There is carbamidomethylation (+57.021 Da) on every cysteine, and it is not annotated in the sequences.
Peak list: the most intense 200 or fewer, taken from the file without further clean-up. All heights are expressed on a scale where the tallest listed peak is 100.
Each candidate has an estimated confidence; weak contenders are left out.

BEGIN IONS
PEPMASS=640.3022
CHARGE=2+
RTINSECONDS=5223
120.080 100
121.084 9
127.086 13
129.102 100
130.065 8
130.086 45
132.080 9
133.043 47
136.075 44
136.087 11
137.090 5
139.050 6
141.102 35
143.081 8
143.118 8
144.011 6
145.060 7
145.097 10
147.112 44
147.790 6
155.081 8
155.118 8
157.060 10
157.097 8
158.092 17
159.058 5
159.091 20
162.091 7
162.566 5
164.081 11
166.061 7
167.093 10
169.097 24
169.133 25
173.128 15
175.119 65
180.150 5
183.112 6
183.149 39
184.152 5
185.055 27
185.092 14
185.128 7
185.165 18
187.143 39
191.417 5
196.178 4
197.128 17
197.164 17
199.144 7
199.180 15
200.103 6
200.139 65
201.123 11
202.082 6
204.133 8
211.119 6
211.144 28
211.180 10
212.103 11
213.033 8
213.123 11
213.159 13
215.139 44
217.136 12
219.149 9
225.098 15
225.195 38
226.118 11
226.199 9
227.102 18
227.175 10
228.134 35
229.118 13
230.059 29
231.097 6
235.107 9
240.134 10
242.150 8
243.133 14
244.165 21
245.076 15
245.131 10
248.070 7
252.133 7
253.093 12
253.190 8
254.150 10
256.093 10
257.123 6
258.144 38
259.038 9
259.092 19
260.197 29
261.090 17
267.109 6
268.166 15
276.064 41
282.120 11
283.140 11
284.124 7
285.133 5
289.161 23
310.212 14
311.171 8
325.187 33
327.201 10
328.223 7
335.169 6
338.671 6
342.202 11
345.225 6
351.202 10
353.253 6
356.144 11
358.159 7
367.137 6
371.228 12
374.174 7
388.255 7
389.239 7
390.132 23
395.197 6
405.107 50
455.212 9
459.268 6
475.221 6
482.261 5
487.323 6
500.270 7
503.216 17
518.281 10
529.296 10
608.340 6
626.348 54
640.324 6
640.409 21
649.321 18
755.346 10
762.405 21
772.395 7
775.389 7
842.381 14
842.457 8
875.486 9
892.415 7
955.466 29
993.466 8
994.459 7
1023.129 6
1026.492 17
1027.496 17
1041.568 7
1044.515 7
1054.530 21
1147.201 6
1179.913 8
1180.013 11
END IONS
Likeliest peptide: CDEILMEEIK [very high]
Modified residues: only the fixed ones
Elemental formula: C53H90N12O20S2
Intensity explained: 18%
Source protein: E3 ubiquitin-protein ligase BRE1A (RNF20, Q5VTR2)
Position in protein: 905-914
Precursor neutral mass: 1278.590 Da
Stretches of unproven order: C1-D2
Peak assignments: 129.102 y1-H2O; 130.086 y1-NH3; 133.043 a1; 147.112 y1; 248.070 a2; 260.197 y2; 276.064 b2; 371.228 y3-H2O; 389.239 y3; 405.107 b3; 500.270 y4-H2O; 518.281 y4; 649.321 y5; 762.405 y6; 875.486 y7

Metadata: Species sampled: Homo sapiens. Experimental condition: strain: OCI-AML5; material: cells. enzyme=trypsin. MS instrument: Q Exactive HF | fragmentation: HCD.